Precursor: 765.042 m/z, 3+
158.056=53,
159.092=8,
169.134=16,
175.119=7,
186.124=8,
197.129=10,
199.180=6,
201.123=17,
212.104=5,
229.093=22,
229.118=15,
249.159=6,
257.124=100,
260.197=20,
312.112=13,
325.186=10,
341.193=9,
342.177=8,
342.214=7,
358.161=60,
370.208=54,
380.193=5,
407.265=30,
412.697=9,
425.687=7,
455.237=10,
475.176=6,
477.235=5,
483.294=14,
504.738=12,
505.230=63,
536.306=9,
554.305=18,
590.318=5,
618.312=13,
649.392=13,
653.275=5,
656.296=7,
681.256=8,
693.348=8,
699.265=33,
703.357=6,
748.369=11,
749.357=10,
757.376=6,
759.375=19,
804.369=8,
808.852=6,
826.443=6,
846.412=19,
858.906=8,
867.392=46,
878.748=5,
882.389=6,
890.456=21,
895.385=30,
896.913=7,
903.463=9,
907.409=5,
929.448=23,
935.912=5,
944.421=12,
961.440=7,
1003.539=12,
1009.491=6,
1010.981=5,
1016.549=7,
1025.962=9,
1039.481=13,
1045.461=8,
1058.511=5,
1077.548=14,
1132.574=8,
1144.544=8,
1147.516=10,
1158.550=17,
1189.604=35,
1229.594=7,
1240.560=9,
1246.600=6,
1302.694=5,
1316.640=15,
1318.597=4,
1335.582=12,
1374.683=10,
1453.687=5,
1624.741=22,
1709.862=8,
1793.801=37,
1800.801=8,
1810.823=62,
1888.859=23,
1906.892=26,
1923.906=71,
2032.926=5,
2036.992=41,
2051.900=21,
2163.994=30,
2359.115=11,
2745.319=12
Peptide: (carb)-NVIIWGNHSATQYPDVNHGK
Conf.: probable, 90%
Next best: nothing close
Molecular formula: C101H149N31O31 | Monoisotopic mass: 2292.1036 Da | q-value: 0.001 | From protein: Malate dehydrogenase, cytoplasmic (NEMVEDRAFT_v1g185681, A7S4V3) | Species: Nematostella vectensis | Observed mass: 2292.104 Da
Fragment ions: 257.124 b2; 1923.906 y17; 1810.823 y16; 370.208 b3; 158.056 b1; 2036.992 y18; 1793.801 y16-NH3; 1906.892 y17-NH3; 929.448 y8; 1624.741 y15; 759.375 prec-NH3(3+); 554.305 y5; 1158.550 y10; 483.294 b4; 748.369 y7-H2O; 749.357 y7-NH3; 455.237 y4; 341.193 y3; 159.092 imm(W); 186.124 y2-H2O; 896.913 y16-H2O(2+); 342.214 a3; 1229.594 y11; 1453.687 y13

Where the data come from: This sample is of Nematostella vectensis origin. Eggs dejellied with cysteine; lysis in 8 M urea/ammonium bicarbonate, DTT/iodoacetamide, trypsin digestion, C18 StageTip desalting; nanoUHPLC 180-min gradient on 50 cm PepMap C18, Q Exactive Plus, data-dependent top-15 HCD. Enzymatic digestion was performed using trypsin. Note that fragments of known charge are reported as if singly charged.